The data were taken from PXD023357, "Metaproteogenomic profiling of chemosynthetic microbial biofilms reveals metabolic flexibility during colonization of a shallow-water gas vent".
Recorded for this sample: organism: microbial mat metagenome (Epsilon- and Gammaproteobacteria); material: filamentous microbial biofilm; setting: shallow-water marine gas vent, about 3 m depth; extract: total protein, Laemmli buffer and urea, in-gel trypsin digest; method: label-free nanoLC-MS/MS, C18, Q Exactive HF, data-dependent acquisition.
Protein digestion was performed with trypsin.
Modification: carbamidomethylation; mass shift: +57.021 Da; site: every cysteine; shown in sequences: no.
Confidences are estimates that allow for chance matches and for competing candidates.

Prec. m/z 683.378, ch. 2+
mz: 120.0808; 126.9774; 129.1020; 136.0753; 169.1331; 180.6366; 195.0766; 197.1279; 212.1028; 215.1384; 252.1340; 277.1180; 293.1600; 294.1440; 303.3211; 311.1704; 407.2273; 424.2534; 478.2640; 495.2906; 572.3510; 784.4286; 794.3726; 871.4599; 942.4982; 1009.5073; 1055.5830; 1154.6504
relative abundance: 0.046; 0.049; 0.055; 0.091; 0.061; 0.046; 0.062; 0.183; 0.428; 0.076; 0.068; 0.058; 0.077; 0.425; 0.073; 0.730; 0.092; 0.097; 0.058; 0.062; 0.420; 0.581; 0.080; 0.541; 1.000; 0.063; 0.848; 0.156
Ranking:
1. NPVIASPDIGGVAR	90%
Modified residues: none; Intensity explained: 89%; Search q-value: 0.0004; Observed mass: 1364.741 Da; Stretches of unproven order: N1-P2, P7-D8, I9-R14
Labelled peaks: 942.50: y10, 1055.58: y11, 311.17: b3, 784.43: y8, 871.46: y9, 212.10: b2, 294.14: b3-NH3, 572.35: y6, 197.13: internal PV, 1154.65: y12, 424.25: b4, 407.23: b4-NH3, 293.16: b3-H2O, 495.29: b5, 195.08: b2-NH3, 169.13: internal PV-CO, 478.26: b5-NH3